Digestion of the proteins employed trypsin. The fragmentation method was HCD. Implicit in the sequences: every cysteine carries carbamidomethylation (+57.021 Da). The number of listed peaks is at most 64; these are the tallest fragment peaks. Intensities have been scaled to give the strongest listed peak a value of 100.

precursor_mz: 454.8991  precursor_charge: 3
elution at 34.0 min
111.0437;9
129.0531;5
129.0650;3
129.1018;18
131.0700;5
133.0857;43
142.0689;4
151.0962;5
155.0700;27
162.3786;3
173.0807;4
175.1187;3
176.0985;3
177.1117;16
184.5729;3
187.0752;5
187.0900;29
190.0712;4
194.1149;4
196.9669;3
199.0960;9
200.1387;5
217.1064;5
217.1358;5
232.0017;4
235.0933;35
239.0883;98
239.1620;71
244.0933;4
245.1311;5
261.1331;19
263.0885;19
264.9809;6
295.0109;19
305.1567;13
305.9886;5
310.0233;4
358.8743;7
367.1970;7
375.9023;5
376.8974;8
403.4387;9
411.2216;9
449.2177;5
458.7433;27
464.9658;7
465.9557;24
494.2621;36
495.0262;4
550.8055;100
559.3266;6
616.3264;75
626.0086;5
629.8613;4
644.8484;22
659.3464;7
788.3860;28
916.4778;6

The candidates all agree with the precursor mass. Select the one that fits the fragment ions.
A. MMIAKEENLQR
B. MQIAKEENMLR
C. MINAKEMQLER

A. Series b and y, matched ions: 9 for A, 2 for B and 3 for C.

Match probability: 99%
Identified fragments:
m/z 175.1187: y1
m/z 235.0933: a2
m/z 263.0885: b2
m/z 411.2216: y10(3+)
m/z 449.2177: p-NH3(3+)
m/z 458.7433: y7(2+)
m/z 494.2621: y8(2+)
m/z 550.8055: y9(2+)
m/z 616.3264: y10(2+)
m/z 659.3464: y5
m/z 788.3860: y6
m/z 916.4778: y7